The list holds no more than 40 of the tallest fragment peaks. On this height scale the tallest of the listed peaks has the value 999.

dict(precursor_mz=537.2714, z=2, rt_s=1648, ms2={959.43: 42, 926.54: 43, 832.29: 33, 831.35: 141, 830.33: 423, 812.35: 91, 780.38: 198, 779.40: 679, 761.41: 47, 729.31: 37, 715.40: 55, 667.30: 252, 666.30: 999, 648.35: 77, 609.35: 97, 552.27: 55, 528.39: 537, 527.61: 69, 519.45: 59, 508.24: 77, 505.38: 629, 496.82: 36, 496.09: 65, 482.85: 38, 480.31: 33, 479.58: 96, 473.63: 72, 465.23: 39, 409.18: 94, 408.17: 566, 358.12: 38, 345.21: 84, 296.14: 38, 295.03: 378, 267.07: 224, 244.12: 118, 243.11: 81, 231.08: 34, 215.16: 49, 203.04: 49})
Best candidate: M(+15.99)FLGTYTPK
Probability: 99%
Runners-up: none close
Molecular formula: C50H76N10O14S; Calculated mass: 1072.5263 Da; Error: +1.8 ppm; Intensity explained: 77%; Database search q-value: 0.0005; Protein match: Transcriptional regulator MraZ (mraZ, P9WJN9); Species: Mycobacterium tuberculosis; Residues the ladder does not order: P8-K9
Ions assigned: y2 244.12 | a2 267.07 | b2 295.03 | y3 345.21 | b3 408.17 | b3 13C 409.18 | b4 465.23 | y4 508.24 | p-H2O^2+ 528.39 | y5 609.35 | y6-H2O 648.35 | y6 666.30 | y6 13C 667.30 | b6 729.31 | y7-H2O 761.41 | y7 779.40 | y7 13C 780.38 | b7-H2O 812.35 | b7 830.33 | b7 13C 831.35 | y8 926.54

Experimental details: The sample analysed here came from Mycobacterium tuberculosis variant bovis BCG. Conditions of this sample: strain: BCG; material: membrane vesicles; extract: SDS-PAGE in-gel tryptic digest. Proteins were digested with trypsin. The peptides were measured on LTQ Orbitrap Velos Pro. MS2 resolution: low (0.5 m/z tolerance).